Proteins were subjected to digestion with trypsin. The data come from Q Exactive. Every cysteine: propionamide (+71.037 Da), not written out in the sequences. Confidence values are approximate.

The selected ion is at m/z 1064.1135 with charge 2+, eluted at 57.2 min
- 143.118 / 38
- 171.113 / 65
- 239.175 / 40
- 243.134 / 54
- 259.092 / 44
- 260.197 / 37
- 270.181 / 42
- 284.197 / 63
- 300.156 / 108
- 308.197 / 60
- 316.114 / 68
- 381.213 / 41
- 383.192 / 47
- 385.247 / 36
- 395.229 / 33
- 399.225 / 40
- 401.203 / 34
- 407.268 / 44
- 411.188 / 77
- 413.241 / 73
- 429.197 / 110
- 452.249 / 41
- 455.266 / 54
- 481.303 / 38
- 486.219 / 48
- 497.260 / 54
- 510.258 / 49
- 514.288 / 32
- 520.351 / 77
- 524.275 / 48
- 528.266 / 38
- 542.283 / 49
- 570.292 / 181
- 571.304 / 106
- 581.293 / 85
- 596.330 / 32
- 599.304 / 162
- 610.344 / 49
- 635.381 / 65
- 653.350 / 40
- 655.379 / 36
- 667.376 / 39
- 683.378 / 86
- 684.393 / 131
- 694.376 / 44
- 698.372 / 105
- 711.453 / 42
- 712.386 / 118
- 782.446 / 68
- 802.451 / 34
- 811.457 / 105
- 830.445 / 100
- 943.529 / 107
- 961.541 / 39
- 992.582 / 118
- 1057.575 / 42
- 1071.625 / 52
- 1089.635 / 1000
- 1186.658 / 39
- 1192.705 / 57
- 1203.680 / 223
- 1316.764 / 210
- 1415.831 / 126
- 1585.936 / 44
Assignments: 260.197 -> y2 +LK; 407.268 -> y3 +F; 520.351 -> y4 +L; 635.381 -> y5 +D; 782.446 -> y6 +F; 992.582 -> y8 +PL; 1089.635 -> y9 +P; 1203.680 -> y10 +N; 1316.764 -> y11 +L; 1415.831 -> y12 +V; 1585.936 -> y14 +GL; 171.113 -> b2 +LG; 284.197 -> b3 +I; 413.241 -> b4 +E; 542.283 -> b5 +E; 599.304 -> b6 +G; 712.386 -> b7 +L; 811.457 -> b8 +V; 1071.625 -> y9-H2O; 1186.658 -> y10-NH3; 395.229 -> b4-H2O; 524.275 -> b5-H2O; 581.293 -> b6-H2O; 694.376 -> b7-H2O; 143.118 -> a2; 385.247 -> a4; 514.288 -> a5; 684.393 -> a7; 243.134 -> int. IE; 259.092 -> int. EE; 270.181 -> int. GLV; 300.156 -> int. GIE; 308.197 -> int. PPL; 316.114 -> int. EEG; 399.225 -> int. EGLV; 429.197 -> int. GIEE; 455.266 -> int. PPLF; 570.292 -> int. PPLFD; 683.378 -> int. PPLFDL
Candidates, best first:
1) LGIEEGLVLNPPLFDLFLK: 99%
PTMs: none
Elemental formula: C103H163N21O27
Calculated mass: 2126.2027 Da
Error: +4.6 ppm
Matched intensity: 75%
Bond coverage: 15 of 18
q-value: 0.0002
Observed mass: 2126.212 Da
Order taken from the database: L1-G2, P12-L13, L18-K19